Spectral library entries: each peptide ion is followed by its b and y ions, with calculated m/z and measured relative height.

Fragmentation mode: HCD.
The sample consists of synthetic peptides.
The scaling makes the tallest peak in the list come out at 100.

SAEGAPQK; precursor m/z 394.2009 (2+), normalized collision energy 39
147.113 = 10 (y1) / 159.076 = 38 (b2) / 275.171 = 13 (y2) / 372.224 = 100 (y3) / 443.261 = 6 (y4)
500.283 = 15 (y5) / 629.325 = 10 (y6)

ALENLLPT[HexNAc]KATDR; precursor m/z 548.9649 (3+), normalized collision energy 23
175.119 = 6 (y1) / 185.128 = 44 (b2) / 295.666 = 2 (y5++) / 314.171 = 8 (b3) / 391.194 = 2 (y3)
428.214 = 6 (b4) / 462.231 = 4 (y4) / 496.256 = 24 (y7++) / 541.298 = 18 (b5) / 552.798 = 23 (y8++)
609.340 = 9 (y9++) / 654.382 = 12 (b6) / 666.362 = 34 (y10++) / 730.883 = 100 (y11++) / 787.425 = 3 (y12++)
991.505 = 6 (y7)

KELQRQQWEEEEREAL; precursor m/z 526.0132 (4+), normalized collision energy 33
132.102 = 100 (y1) / 203.139 = 13 (y2) / 219.134 = 4 (b5+++) / 258.145 = 9 (b2) / 328.198 = 7 (b5++)
332.182 = 1 (y3) / 366.533 = 4 (b8+++) / 371.229 = 6 (b3) / 373.688 = 3 (y6++) / 392.227 = 16 (b6++)
456.257 = 72 (b7++) / 488.283 = 36 (y4) / 549.296 = 90 (b8++) / 590.624 = 16 (b13+++) / 613.817 = 73 (b9++)
617.325 = 81 (y5) / 633.638 = 64 (b14+++) / 657.317 = 54 (b15+++) / 658.317 = 16 (y15+++) / 678.339 = 36 (b10++)
742.860 = 9 (b11++) / 746.368 = 69 (y6) / 807.381 = 12 (b12++) / 875.411 = 46 (y7) / 911.506 = 6 (b7)
949.953 = 4 (b14++) / 1004.453 = 4 (y8)

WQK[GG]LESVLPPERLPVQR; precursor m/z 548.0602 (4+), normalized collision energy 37
175.119 = 11 (y1) / 303.178 = 1 (y2) / 315.145 = 3 (b2) / 364.549 = 9 (y9+++) / 384.746 = 4 (y6++)
449.267 = 1 (y7++) / 497.793 = 31 (y8++) / 499.299 = 5 (y4) / 546.320 = 100 (y9++) / 557.283 = 4 (b3)
602.862 = 24 (y10++) / 612.383 = 4 (y5) / 652.396 = 4 (y11++) / 670.367 = 1 (b4) / 695.912 = 11 (y12++)
760.433 = 5 (y13++) / 799.410 = 1 (b5) / 816.975 = 2 (y14++) / 886.442 = 1 (b6) / 985.510 = 3 (b7)

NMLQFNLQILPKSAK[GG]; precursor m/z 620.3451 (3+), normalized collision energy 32
246.091 = 18 (b2) / 261.156 = 13 (y1) / 322.690 = 8 (y5++) / 359.175 = 13 (b3) / 487.233 = 8 (b4)
547.320 = 7 (y4) / 634.302 = 5 (b5) / 644.373 = 100 (y5) / 748.345 = 11 (b6) / 757.457 = 35 (y6)
861.429 = 7 (b7) / 870.541 = 30 (y7) / 989.487 = 6 (b8) / 998.599 = 17 (y8) / 1111.683 = 5 (y9)
1225.726 = 5 (y10)

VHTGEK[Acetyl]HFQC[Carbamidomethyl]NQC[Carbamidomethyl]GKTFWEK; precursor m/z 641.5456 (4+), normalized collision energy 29
147.113 = 26 (y1) / 237.135 = 69 (b2) / 276.155 = 10 (y2) / 338.182 = 8 (b3) / 416.209 = 4 (b7++)
462.235 = 9 (y3) / 528.253 = 2 (y8++) / 553.773 = 8 (b9++) / 623.943 = 4 (y14+++) / 680.645 = 17 (y15+++)
690.809 = 3 (b11++) / 710.351 = 20 (y5) / 723.660 = 3 (y16+++) / 729.319 = 8 (y11++) / 742.667 = 23 (y17+++)
776.349 = 100 (y18+++) / 793.348 = 3 (y12++) / 822.036 = 3 (y19+++) / 831.411 = 3 (b7) / 866.882 = 20 (y13++)
895.467 = 10 (y7) / 935.412 = 8 (y14++) / 1055.498 = 13 (y8)

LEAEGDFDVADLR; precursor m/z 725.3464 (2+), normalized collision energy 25
175.119 = 9 (y1) / 243.134 = 100 (b2) / 288.203 = 43 (y2) / 314.171 = 38 (b3) / 403.230 = 12 (y3)
443.214 = 18 (b4) / 474.267 = 27 (y4) / 500.235 = 6 (b5) / 568.765 = 4 (y10++) / 573.336 = 21 (y5)
604.283 = 28 (y11++) / 615.262 = 8 (b6) / 668.804 = 6 (y12++) / 688.362 = 30 (y6) / 762.330 = 7 (b7)
835.431 = 33 (y7) / 877.357 = 5 (b8) / 950.458 = 19 (y8) / 976.426 = 5 (b9) / 1007.479 = 87 (y9)
1047.463 = 3 (b10) / 1136.522 = 38 (y10) / 1162.490 = 3 (b11) / 1207.559 = 78 (y11) / 1336.602 = 5 (y12)